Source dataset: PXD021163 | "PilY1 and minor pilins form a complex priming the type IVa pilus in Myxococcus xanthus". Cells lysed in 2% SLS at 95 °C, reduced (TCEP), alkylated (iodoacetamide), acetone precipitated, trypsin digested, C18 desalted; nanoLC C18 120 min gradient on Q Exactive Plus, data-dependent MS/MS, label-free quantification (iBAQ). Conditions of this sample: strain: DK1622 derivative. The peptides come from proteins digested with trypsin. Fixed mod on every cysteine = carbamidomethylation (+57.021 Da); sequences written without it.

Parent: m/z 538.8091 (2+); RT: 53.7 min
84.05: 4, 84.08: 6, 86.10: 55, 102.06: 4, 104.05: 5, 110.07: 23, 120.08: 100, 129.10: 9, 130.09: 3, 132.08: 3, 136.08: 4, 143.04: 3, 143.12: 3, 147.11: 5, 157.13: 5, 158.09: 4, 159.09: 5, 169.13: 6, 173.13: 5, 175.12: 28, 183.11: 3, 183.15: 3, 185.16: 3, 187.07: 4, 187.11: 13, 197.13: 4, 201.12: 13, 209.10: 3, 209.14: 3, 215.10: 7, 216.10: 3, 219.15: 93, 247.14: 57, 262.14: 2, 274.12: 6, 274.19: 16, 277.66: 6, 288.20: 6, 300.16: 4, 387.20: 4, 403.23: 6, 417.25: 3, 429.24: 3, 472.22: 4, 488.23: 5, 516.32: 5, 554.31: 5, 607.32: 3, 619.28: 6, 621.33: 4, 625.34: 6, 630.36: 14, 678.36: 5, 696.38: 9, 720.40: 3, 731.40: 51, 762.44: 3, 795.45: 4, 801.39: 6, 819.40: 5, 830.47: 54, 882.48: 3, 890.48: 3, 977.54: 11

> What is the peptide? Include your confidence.
VFVTNLEVR
Estimated probability: 99%

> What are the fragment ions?
y1 = 175.12; y2 = 274.19; y3 = 403.23; y4 = 516.32; y5 = 630.36; y6 = 731.40; y7 = 830.47; y8 = 977.54; b2 = 247.14; y1-NH3 = 158.09; a2 = 219.15; int. VT-CO = 173.13; int. VT-H2O = 183.11; int. VT = 201.12; int. TN = 216.10; imm E-H2O = 84.05; imm L/I = 86.10; imm E = 102.06; imm F = 120.08

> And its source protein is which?
Uncharacterized protein (MXAN_2522, Q1D9D2), residues 97 to 105.

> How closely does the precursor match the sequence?
A theoretical m/z of 538.8086 puts the error at +1.0 ppm.

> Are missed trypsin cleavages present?
No.

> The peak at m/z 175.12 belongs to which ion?
That's y1 at m/z 175.12, in other words the last residue (R), charge 1+.